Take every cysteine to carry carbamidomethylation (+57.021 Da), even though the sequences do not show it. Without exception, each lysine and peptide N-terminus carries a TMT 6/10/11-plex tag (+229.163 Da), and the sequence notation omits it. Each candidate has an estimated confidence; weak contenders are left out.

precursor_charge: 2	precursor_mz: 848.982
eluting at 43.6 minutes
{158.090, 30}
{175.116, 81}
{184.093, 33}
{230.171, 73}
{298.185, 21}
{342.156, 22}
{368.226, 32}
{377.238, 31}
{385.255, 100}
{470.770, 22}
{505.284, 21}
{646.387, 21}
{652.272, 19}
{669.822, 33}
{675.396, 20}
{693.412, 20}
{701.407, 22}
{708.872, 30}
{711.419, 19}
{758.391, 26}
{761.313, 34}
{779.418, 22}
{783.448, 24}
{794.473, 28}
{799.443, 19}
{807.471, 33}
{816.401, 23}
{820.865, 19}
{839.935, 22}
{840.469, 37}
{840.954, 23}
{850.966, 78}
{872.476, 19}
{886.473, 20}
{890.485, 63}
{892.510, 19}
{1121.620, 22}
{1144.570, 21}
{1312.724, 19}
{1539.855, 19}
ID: FAQVTNPPIDPLR [high]
PTMs: only the fixed ones | Formula: C75[13C]4H126N19[15N]O21 | Bond coverage: 6 of 12 | Stretches of unproven order: A2-Q3, T5-N6, P7-D10, P11-L12
Peak identities: 385.255 -> y3, 175.116 -> y1, 890.485 -> b6, 840.469 -> precursor-NH3^2, 807.471 -> y7, 368.226 -> y3-NH3, 377.238 -> b1, 158.090 -> y1-NH3, 1121.620 -> y10, 675.396 -> b4, 872.476 -> b6-H2O, 1312.724 -> b10

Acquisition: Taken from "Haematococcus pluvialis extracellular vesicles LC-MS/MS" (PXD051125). The sample: organism: Haematococcus pluvialis; material: extracellular vesicles from culture medium; treatment: high light (350 µmol/m2/s) and sodium acetate (45 mM) stress; extract: exosome protein extraction kit, tryptic peptides; method: TMT labelling, HPLC fractionation, LC-MS/MS. The digestion used trypsin.